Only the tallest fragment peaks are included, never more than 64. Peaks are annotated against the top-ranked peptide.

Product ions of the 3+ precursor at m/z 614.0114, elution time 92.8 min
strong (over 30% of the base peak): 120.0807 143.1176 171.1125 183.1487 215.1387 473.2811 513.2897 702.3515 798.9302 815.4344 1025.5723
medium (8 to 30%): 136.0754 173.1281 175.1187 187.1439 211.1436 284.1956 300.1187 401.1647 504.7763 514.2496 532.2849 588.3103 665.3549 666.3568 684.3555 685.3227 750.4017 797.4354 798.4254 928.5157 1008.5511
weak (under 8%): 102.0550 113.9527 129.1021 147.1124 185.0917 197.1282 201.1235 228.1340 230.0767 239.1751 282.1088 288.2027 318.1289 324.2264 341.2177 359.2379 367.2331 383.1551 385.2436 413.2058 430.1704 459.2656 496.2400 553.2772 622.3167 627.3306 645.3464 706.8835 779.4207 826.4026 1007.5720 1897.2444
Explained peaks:
175.12 → y1+ +R
288.20 → y2+ +L
359.24 → y3+ +A
473.28 → y4+ +N
588.31 → y5+ +D
702.35 → y6+ +N
815.43 → y7+ +L
928.52 → y8+ +L
513.29 → y9++ +P
171.11 → b2+ +GL
284.20 → b3+ +L
385.24 → b4+ +T
685.32 → y6-NH3+
1008.55 → y9-NH3+
504.78 → y9-NH3++
367.23 → b4-H2O+
684.36 → b7-H2O+
797.44 → b8-H2O+
1007.57 → b10-H2O+
143.12 → a2+
183.15 → LP-CO internal
187.14 → LT-CO internal
197.13 → LT-H2O internal
211.14 → LP internal
215.14 → LT internal
228.13 → LN internal
230.08 → ND internal
300.12 → TDT-H2O internal
318.13 → TDT internal
324.23 → LPL internal
341.22 → LLN internal
Call: GLLTDTTLPLLNDNALR
ID confidence: 99%
Modified residues: none
Chemical formula: C80H138N22O27
Matched intensity: 61%
Cleavages seen: 12 of 16
Protein's organism: Marchantia polymorpha
Observed mass: 1839.012 Da

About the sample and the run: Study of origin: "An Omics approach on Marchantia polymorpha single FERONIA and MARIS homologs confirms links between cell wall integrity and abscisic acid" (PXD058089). This one is from Marchantia polymorpha. Conditions of this sample: run type: fraction series; material: thallus with rhizoids; pooled conditions: Tak-1, Tak-2, Mpfer-1, Mpmri-1; extract: strong cation exchange fractionation; fraction: SCX fraction 8. The enzyme used for digestion was trypsin. The instrument was Q Exactive Plus, and the fragmentation method was HCD.